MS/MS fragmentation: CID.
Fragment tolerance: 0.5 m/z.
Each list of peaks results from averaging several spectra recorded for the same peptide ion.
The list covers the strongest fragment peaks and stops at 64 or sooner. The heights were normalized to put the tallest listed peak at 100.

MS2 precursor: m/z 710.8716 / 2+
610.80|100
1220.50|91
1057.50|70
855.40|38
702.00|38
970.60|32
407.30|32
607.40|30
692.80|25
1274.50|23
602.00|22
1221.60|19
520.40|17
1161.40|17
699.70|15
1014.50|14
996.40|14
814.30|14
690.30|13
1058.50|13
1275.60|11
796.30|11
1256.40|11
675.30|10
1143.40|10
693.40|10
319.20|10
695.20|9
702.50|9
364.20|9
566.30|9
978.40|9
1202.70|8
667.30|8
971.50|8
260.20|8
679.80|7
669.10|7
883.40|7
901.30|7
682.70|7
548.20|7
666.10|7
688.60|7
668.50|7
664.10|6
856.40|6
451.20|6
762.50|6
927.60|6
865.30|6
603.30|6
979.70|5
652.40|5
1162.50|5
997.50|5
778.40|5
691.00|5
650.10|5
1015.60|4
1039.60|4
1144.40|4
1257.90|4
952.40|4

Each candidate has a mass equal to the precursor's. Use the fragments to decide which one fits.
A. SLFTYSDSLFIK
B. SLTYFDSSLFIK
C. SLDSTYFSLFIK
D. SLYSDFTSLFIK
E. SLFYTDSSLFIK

D, sequence SLYSDFTSLFIK. For the b and y ions, the match counts are 13 for A, 12 for B, 12 for C, 18 for D and 12 for E.

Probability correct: 99%
Assignments:
y2: 260.20
b3: 364.20
y3: 407.30
b4: 451.20
y4: 520.40
b5-H2O: 548.20
b5: 566.30
y10-H2O++: 602.00
y5: 607.40
y10++: 610.80
y11++: 667.30
y6-H2O: 690.30
b6-H2O: 695.20
precursor-H2O++: 702.00
b7-H2O: 796.30
b7: 814.30
y7: 855.40
y7 isotope: 856.40
b8-H2O: 883.40
b8: 901.30
y8-H2O: 952.40
y8: 970.60
y8 isotope: 971.50
b9-H2O: 996.40
b9-H2O isotope: 997.50
b9: 1014.50
b9 isotope: 1015.60
y9-H2O: 1039.60
y9: 1057.50
y9 isotope: 1058.50
b10-H2O: 1143.40
b10-H2O isotope: 1144.40
b10: 1161.40
b10 isotope: 1162.50
y10-H2O: 1202.70
y10: 1220.50
y10 isotope: 1221.60
b11-H2O: 1256.40
b11: 1274.50
b11 isotope: 1275.60